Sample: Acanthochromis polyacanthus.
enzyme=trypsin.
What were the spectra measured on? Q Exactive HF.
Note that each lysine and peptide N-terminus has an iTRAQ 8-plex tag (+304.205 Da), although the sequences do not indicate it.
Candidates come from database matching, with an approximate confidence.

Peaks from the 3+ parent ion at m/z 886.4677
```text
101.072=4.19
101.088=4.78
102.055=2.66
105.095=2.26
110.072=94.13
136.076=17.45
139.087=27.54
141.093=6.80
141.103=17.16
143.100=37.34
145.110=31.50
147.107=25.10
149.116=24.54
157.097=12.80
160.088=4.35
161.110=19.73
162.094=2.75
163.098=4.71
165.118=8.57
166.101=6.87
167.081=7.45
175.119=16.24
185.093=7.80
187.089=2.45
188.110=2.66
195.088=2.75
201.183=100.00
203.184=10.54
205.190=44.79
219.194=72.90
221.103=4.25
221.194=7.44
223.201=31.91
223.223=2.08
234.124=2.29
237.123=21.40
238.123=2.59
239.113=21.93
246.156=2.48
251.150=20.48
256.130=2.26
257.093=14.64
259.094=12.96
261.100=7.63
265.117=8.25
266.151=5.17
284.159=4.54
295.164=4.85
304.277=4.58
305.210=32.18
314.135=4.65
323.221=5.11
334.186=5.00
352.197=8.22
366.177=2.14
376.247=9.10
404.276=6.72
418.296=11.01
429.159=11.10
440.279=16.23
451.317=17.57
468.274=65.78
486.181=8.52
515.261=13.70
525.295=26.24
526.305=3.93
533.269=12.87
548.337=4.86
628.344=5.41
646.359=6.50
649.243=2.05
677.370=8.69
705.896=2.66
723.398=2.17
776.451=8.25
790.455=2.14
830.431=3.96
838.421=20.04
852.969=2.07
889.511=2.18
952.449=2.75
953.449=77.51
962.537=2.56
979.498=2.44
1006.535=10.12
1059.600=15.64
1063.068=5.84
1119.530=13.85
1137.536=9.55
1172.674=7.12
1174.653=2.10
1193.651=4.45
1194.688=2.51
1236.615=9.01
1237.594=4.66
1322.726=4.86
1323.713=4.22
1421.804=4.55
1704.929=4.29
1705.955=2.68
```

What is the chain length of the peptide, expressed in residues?
18 residues in total.

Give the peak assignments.
y2 +YL 295.164 | y4 +HT 533.269 | y5 +L 646.359 | y8 +EKD 1322.726 | y9 +V 1421.804 | y12 +PSV 1704.929 | y12^2+ 852.969 | b1 +Y 468.274 | b2 +G 525.295 | b4 +PT 723.398 | b5 +D 838.421 | b6 +D 953.449 | b8 +PS 1137.536 | b9 +V 1236.615 | b13^2+ 1006.535 | b14^2+ +L 1063.068 | y4-H2O 515.261 | y5-H2O 628.344 | b8-H2O 1119.530 | a1 440.279 | internal-GPT 256.130 | internal-PSV-H2O 266.151 | internal-PSV 284.159 | internal-PTD 314.135 | internal-LHT-H2O 334.186 | internal-LHT 352.197 | internal-DLH 366.177 | internal-PTDD 429.159 | internal-EKDL 790.455 | imm. E 102.055 | imm. H 110.072 | imm. Y 136.076 | tag ion 305.210

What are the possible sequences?
1. YGPTDDPSVVEKDLHTYL - 0.99

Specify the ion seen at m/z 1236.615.
The peak at m/z 1236.615 is the ion b9, which here means the first 9 residues (YGPTDDPSV), charge 1+.